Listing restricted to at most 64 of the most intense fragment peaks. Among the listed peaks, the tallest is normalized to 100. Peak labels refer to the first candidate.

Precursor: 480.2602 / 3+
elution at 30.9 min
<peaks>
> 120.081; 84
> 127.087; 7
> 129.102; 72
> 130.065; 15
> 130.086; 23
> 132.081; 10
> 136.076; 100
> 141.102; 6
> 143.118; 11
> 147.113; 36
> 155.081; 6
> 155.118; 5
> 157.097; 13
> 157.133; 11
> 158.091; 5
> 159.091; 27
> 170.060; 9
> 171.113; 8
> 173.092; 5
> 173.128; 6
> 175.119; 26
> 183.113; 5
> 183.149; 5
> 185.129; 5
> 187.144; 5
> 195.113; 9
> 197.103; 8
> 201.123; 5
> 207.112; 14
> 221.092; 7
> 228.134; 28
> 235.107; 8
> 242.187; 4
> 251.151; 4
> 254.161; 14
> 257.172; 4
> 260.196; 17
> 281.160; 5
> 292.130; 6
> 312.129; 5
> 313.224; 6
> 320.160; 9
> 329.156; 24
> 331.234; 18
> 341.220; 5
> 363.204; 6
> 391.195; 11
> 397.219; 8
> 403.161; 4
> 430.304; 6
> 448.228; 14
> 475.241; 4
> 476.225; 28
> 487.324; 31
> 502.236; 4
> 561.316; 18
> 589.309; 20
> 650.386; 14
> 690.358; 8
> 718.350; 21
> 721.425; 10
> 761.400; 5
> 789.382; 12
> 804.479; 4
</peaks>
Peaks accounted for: 147.113 y1, 260.196 y2, 331.234 y3, 430.304 y4, 487.324 y5, 650.386 y6, 721.425 y7, 329.156 b3, 476.225 b4, 589.309 b5, 718.350 b6, 789.382 b7, 129.102 y1-H2O, 130.086 y1-NH3, 242.187 y2-H2O, 313.224 y3-H2O, 197.103 b2-NH3, 312.129 b3-NH3, 448.228 a4, 561.316 a5, 690.358 a6, 143.118 int(VA-CO), 157.097 int(GV), 157.133 int(AI-CO), 171.113 int(VA), 185.129 int(AI), 207.112 int(AY-CO), 221.092 int(YG), 228.134 int(GVA), 235.107 int(AY), 292.130 int(AYG), 320.160 int(YGV), 341.220 int(GVAI), 391.195 int(AYGV), 120.081 immonium F, 136.076 immonium Y
Shortlist: {"GRDFLEAYGVAIK": "99%"}
Elemental formula: C66H103N17O19
Calculated mass: 1437.7616 Da
Intensity explained: 77%
Backbone bonds with an ion: 10 of 12
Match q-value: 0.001
Observed mass: 1437.759 Da

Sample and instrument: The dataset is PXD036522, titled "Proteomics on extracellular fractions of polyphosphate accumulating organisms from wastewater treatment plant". Sample conditions: organism: polyphosphate accumulating organism enrichment (Ca. Accumulibacter, Dechloromonas); material: extracellular polymeric substances of enrichment biomass; treatment: 13C-acetate labelling; medium: mineral medium with acetate and yeast extract; setting: anaerobic-aerobic sequencing batch reactor, end of aerobic phase; extract: alkaline EPS extraction (0.1 M NaOH, 80 °C). Peptides were produced with trypsin as the protease. Tandem mass spectra were obtained on Q Exactive by means of HCD fragmentation.